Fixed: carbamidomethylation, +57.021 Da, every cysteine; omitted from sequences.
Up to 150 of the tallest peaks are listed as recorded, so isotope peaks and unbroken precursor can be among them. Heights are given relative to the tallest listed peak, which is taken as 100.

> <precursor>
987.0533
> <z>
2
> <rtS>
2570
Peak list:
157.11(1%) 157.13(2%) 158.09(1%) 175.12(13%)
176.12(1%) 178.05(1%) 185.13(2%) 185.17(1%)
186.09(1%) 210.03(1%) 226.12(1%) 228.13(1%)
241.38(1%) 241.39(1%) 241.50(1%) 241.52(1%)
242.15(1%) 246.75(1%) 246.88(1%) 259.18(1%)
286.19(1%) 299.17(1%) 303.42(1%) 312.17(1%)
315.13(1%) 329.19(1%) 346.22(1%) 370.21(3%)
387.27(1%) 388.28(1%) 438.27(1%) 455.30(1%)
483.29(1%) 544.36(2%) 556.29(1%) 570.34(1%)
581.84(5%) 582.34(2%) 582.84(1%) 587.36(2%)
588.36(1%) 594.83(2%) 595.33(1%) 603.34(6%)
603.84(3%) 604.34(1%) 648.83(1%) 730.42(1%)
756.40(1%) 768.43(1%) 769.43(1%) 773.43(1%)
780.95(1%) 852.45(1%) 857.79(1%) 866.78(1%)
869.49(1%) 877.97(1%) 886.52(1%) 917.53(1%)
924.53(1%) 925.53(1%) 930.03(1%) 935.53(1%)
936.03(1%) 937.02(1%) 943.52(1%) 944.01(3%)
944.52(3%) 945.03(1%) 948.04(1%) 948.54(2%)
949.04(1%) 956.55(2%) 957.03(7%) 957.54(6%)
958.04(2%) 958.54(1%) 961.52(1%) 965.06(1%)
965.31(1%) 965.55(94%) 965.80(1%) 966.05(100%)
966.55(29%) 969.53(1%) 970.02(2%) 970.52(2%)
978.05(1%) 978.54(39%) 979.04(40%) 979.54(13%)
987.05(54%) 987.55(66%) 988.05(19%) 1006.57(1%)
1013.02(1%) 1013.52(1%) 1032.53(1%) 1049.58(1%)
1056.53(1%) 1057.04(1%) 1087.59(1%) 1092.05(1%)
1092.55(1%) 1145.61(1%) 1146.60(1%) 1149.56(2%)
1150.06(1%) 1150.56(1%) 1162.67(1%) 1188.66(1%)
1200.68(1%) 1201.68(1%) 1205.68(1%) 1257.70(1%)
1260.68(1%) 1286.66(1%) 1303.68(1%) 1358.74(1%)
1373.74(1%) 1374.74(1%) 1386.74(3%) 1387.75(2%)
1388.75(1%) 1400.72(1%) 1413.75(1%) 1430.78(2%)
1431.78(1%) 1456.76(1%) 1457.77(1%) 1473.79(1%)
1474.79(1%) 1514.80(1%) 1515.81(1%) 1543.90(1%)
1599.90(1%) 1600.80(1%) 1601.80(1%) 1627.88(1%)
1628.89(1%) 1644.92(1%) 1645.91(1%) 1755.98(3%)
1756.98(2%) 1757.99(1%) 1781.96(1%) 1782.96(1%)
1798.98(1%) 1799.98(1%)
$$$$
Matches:
1) AIGQIGLDRYLGEQIK[Carbamyl]R - 90%
Modified residues: carbamylation on K16; Chemical formula: C86H145N27O26; Calculated monoisotopic mass: 1972.0854 Da; Precursor error: +3.4 ppm; Intensity explained: 49%; From protein: Bacterioferritin (bfrA, A0A0S4KWQ3); Position in protein: 140-156; Species: Candidatus Nitrospira
Assignments:
- 157.11: y1-H2O
- 157.13: a2
- 158.09: y1-NH3
- 175.12: y1
- 176.12: y1 M+1
- 185.13: b2
- 242.15: b3
- 299.17: internal IGQ
- 315.13: internal GEQ
- 329.19: y2-NH3
- 346.22: y2
- 370.21: b4
- 455.30: a5
- 483.29: b5
- 570.34: y4-NH3
- 587.36: y4
- 594.83: y9-NH3++
- 595.33: y9-NH3++ M+1
- 603.34: y9++
- 603.84: y9++ M+1
- 604.34: y9++ M+2
- 756.40: y6-NH3
- 768.43: b8
- 769.43: b8 M+1
- 773.43: y6
- 869.49: y7-NH3
- 886.52: y7
- 924.53: b9
- 925.53: b9 M+1
- 978.05: prec-H2O++
- 978.54: prec-NH3++
- 979.04: prec-NH3++ M+1
- 979.54: prec-NH3++ M+2
- 987.05: prec++
- 987.55: prec++ M+1
- 988.05: prec++ M+2
- 1049.58: y8
- 1087.59: b10
- 1188.66: y9-NH3
- 1200.68: b11
- 1201.68: b11 M+1
- 1205.68: y9
- 1257.70: b12
- 1303.68: y10-NH3
- 1358.74: a13
- 1386.74: b13
- 1387.75: b13 M+1
- 1388.75: b13 M+2
- 1473.79: y12-NH3
- 1474.79: y12-NH3 M+1
- 1514.80: b14
- 1515.81: b14 M+1
- 1599.90: a15
- 1627.88: b15
- 1628.89: b15 M+1
- 1781.96: b16-NH3
- 1782.96: b16-NH3 M+1
- 1798.98: b16
- 1799.98: b16 M+1

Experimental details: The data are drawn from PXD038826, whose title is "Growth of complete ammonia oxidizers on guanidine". The biological source of the sample is Candidatus Nitrospira inopinata. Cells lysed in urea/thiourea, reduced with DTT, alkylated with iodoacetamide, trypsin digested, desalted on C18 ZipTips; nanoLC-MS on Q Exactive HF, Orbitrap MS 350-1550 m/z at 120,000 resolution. Proteolytic enzyme: trypsin. Fragment spectra were generated by HCD and measured on Q Exactive HF.